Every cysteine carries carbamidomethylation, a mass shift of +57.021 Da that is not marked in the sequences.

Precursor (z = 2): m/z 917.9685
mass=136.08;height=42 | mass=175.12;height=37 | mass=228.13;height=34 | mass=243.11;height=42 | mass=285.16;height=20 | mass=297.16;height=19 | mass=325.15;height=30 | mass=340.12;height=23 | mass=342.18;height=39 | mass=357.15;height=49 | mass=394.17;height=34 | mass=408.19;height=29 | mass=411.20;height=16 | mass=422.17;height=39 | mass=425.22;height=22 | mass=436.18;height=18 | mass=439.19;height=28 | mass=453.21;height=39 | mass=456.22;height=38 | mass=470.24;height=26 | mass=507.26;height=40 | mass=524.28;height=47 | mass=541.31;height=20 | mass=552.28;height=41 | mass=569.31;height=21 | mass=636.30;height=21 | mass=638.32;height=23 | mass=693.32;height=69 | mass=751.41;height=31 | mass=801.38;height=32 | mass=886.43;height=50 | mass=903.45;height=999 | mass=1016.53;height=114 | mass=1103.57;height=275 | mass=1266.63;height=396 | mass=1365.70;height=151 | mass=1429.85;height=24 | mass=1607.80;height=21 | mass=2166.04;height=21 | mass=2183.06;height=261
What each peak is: 175.12 (y1 +R), 636.30 (y5), 693.32 (y6 +G), 903.45 (y8 +PL), 1016.53 (y9 +I), 1103.57 (y10 +S), 1266.63 (y11 +Y), 1365.70 (y12 +V), 1607.80 (y15 +GGQ), 228.13 (b2 +LN), 285.16 (b3 +G), 342.18 (b4 +G), 470.24 (b5 +Q), 569.31 (b6 +V), 886.43 (y8-NH3), 325.15 (b4-NH3), 453.21 (b5-NH3), 801.38 (b8-H2O), 541.31 (a6), 243.11 (GGQ internal), 357.15 (NGGQ internal), 136.08 (imm Y)
Possible identities:
#1 LNGGQVYSIPLGGMCIR: almost certain
Modifications: only the fixed ones
Elemental formula: C79H131N23O23S2
Share of listed intensity explained: 77%
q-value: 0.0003
From protein: Proteasome subunit beta (NEMVEDRAFT_v1g101124, A7S1L2)
Residues: 103-119

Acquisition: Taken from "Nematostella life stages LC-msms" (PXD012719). Species: Nematostella vectensis. The digestion used trypsin. What were the spectra measured on? Q Exactive. Multiply charged fragments may be listed at their singly charged m/z, since the data were charge-deconvoluted.